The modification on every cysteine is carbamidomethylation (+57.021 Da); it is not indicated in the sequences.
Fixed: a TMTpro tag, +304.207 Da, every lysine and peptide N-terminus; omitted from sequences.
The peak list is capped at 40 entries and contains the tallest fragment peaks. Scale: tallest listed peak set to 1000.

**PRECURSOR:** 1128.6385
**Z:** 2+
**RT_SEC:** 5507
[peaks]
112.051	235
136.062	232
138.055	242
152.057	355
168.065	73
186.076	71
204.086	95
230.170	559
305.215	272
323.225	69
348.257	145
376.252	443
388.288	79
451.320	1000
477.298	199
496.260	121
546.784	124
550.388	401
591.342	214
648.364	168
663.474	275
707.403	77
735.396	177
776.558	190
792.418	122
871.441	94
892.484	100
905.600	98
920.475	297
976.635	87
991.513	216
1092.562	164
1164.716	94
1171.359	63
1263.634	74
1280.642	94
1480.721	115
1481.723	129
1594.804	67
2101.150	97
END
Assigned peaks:
whole tag	305.215
a(1)	348.257
b(1)	376.252
y(1)	451.320
b(2)	477.298
y(2)	550.388
b(3)	591.342
b(4)	648.364
y(3)	663.474
a(5)	707.403
b(5)	735.396
y(4)	776.558
b(6)	792.418
a(7)	892.484
y(5)	905.600
b(7)	920.475
y(6)	976.635
b(8)	991.513
b(9)	1092.562
y(8)	1164.716
b(11)	1280.642
b(13)	1480.721
b(13) M+1	1481.723
Peptide: ATNGSGQATSTAELLVK (confident, 99%)
Molecular formula: C84[13C]14H168N22[15N]4O33; Theoretical neutral mass: 2255.2618 Da; Precursor mass error: +0.3 ppm; Intensity explained: 66%; Bonds covered: 15 of 16; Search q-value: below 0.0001; Protein: Titin (TTN, Q8WZ42); Residues: 82-98; Order not shown by the fragments: S10-T11

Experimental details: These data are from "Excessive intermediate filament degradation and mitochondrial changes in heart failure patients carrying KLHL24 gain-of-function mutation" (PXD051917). Origin (species): Homo sapiens. Peptides were produced with trypsin as the protease. The instrument in this experiment was Orbitrap Exploris 480; ions were fragmented by HCD.